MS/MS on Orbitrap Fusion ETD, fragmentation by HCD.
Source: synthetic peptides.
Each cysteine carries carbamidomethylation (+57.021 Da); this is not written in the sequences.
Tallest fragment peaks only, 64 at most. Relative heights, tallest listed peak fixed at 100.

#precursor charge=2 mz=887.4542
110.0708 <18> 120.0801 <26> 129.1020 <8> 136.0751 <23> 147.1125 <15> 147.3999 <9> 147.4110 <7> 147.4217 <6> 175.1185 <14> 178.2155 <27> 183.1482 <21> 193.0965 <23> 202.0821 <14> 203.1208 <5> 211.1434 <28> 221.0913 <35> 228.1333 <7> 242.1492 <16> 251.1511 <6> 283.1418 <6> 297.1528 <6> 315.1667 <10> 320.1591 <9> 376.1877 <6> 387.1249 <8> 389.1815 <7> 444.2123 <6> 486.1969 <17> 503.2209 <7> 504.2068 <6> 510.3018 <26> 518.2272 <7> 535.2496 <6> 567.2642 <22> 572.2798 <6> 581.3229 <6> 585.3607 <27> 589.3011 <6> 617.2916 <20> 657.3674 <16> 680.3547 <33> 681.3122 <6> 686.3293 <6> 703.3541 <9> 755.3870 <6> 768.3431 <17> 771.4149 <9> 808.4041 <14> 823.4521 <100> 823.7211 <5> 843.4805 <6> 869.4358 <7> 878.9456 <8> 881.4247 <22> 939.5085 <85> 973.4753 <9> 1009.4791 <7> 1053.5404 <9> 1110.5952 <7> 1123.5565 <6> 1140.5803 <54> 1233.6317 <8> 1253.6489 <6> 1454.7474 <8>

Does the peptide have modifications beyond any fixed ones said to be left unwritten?
Nope.

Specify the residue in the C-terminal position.
L/I, leucine or isoleucine.

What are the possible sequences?
- GYVSNISNPANFHIQL (0.90)

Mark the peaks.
[(110.0708, "imm H"), (120.0801, "imm F"), (136.0751, "imm Y"), (193.0965, "a2"), (202.0821, "SN internal"), (221.0913, "b2"), (228.1333, "NI internal"), (242.1492, "y2-H2O"), (251.1511, "HI internal"), (283.1418, "NPA internal"), (297.1528, "SNI-H2O internal"), (315.1667, "SNI internal"), (320.1591, "b3"), (389.1815, "b4-H2O"), (503.2209, "b5-H2O"), (504.2068, "b5-NH3"), (510.3018, "y4"), (567.2642, "PANFH internal"), (617.2916, "b6-NH3"), (657.3674, "y5"), (680.3547, "PANFHI internal"), (703.3541, "b7-H2O"), (771.4149, "y6"), (878.9456, "prec-NH3^2"), (939.5085, "y8"), (1053.5404, "y9"), (1123.5565, "y10-NH3"), (1140.5803, "y10"), (1253.6489, "y11"), (1454.7474, "y13")]

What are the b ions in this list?
b2 and b3.

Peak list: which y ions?
y4, y5, y6, y8, y9, y10, y11 and y13.